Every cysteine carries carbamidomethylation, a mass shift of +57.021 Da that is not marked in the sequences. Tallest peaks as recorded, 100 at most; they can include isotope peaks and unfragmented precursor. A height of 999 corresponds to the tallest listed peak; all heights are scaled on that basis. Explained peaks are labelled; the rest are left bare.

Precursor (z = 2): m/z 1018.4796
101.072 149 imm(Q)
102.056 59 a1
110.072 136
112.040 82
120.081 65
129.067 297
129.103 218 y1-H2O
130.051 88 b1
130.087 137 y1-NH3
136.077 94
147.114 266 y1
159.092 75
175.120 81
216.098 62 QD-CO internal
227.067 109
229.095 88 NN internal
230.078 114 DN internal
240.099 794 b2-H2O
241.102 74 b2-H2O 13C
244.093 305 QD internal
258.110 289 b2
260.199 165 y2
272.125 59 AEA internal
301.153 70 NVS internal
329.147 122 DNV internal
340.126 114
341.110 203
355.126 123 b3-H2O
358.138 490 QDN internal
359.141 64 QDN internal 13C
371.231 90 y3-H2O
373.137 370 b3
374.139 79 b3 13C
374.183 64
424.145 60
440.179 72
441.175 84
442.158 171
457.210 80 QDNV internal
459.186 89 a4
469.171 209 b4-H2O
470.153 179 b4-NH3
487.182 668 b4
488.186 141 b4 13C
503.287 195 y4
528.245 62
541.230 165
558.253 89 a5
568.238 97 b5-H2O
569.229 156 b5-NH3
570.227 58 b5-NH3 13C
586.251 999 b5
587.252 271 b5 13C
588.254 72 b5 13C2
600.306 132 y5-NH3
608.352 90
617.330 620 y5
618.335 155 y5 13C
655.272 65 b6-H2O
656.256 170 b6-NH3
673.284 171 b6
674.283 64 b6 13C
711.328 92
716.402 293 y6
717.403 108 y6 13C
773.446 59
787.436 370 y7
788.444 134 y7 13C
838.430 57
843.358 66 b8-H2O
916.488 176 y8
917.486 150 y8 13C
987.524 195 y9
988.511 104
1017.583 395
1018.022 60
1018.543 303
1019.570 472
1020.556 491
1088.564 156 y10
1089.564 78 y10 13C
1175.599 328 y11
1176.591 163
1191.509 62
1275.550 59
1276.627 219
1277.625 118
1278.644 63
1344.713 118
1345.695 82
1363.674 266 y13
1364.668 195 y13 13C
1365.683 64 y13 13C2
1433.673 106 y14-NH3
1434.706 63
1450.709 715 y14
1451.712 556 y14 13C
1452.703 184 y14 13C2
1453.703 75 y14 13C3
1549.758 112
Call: (ac)-SQDNVSSTSTAEAVNNEIK (prob. 99%)
Elemental formula: C81H134N24O37
Monoisotopic mass: 2034.9342 Da
Precursor mass error: +5.1 ppm
Explained intensity: 72%
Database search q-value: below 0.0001
Stretches of unproven order: S7-T8, N16-E17

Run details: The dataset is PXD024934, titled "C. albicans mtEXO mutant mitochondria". The sample was taken from Candida albicans. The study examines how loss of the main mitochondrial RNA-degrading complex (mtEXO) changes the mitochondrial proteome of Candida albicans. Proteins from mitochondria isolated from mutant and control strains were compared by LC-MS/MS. Sample details: material: isolated mitochondria; extract: FASP trypsin digest. Protein cleavage by trypsin. Instrument used: LTQ Orbitrap Elite. Fragmentation used: HCD.